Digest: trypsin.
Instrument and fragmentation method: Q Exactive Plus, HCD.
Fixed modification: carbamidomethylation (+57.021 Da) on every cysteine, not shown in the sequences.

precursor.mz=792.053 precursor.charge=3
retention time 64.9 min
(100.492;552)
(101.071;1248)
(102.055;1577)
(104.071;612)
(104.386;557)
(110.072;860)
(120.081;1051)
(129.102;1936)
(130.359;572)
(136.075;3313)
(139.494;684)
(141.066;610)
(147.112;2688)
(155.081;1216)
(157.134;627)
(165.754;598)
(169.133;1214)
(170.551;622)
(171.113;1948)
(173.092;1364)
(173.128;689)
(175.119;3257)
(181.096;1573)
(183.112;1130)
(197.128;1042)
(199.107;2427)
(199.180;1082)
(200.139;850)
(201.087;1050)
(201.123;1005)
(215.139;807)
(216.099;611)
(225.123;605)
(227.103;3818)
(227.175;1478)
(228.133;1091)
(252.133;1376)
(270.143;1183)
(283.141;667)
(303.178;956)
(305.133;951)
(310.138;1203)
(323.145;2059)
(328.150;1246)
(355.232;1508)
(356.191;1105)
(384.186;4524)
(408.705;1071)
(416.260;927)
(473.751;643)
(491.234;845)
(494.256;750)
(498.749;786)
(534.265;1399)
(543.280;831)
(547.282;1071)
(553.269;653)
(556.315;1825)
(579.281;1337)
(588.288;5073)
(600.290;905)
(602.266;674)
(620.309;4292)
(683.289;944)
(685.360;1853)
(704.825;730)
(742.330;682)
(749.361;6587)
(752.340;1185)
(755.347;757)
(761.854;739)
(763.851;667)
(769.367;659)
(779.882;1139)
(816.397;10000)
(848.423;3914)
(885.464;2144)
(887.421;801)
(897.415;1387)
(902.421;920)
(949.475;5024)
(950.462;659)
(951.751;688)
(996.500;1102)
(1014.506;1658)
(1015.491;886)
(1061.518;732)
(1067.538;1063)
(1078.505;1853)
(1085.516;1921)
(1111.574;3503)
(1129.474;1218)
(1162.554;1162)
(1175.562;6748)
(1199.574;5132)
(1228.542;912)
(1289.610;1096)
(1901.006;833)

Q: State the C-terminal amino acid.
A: The residue is arginine (R).

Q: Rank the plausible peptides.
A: GQHPAEPVPTANPETVEGM(+15.99)LQR, 0.99

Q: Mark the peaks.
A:
* 101.071 = imm. Q
* 102.055 = imm. E
* 110.072 = imm. H
* 155.081 = TA-H2O internal
* 169.133 = PV-CO internal
* 171.113 = PT-CO internal
* 173.092 = TA internal
* 173.128 = TV-CO internal
* 175.119 = y1+
* 181.096 = PT-H2O internal
* 183.112 = TV-H2O internal
* 197.128 = PV internal
* 199.107 = PT internal
* 201.087 = AE internal
* 201.123 = TV internal
* 227.103 = EP internal
* 252.133 = PTA-H2O internal
* 270.143 = PTA internal
* 283.141 = ANP internal
* 303.178 = y2+
* 305.133 = b3-H2O+
* 310.138 = PET-H2O internal
* 323.145 = b3+
* 328.150 = PET internal
* 384.186 = PTAN internal
* 408.705 = b8++
* 416.260 = y3+
* 491.234 = b5+
* 494.256 = PAEPV internal
* 498.749 = b10-H2O++
* 534.265 = b11-H2O++
* 543.280 = b11++
* 556.315 = y5-CH4SO+
* 579.281 = y10-H2O++
* 588.288 = y10++
* 600.290 = b12++
* 602.266 = b6-H2O+
* 620.309 = y5+
* 685.360 = y6-CH4SO+
* 704.825 = b14-NH3++
* 749.361 = y6+
* 755.347 = b15-NH3++
* 763.851 = b15++
* 779.882 = y14++
* 816.397 = b8+
* 848.423 = y7+
* 897.415 = b18-H2O++
* 949.475 = y8+
* 996.500 = b10-H2O+
* 1014.506 = b10+
* 1067.538 = b11-H2O+
* 1078.505 = y9+
* 1111.574 = y10-CH4SO+
* 1175.562 = y10+
* 1199.574 = b12+
* 1289.610 = y11+